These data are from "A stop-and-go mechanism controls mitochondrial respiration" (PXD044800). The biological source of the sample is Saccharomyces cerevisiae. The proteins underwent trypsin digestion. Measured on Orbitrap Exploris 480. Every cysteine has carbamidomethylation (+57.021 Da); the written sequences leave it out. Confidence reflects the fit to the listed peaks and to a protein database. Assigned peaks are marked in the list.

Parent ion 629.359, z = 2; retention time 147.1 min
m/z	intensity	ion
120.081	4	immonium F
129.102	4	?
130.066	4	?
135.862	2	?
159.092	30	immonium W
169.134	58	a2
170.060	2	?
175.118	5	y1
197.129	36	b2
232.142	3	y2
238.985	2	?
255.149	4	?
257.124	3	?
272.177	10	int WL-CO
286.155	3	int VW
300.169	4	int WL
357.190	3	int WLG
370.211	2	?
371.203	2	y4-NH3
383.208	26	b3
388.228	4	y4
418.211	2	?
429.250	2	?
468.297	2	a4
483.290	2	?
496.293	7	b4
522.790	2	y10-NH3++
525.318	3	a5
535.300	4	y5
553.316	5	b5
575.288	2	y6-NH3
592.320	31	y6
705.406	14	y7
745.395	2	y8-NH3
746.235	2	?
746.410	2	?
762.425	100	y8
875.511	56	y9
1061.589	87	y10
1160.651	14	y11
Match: PVWLGIGFGVGR (near certain)
Calculated monoisotopic mass: 1256.7030 Da
Matched intensity: 94%
Organism: Saccharomyces cerevisiae
Observed mass: 1256.703 Da
Termini: one end was not made by the enzyme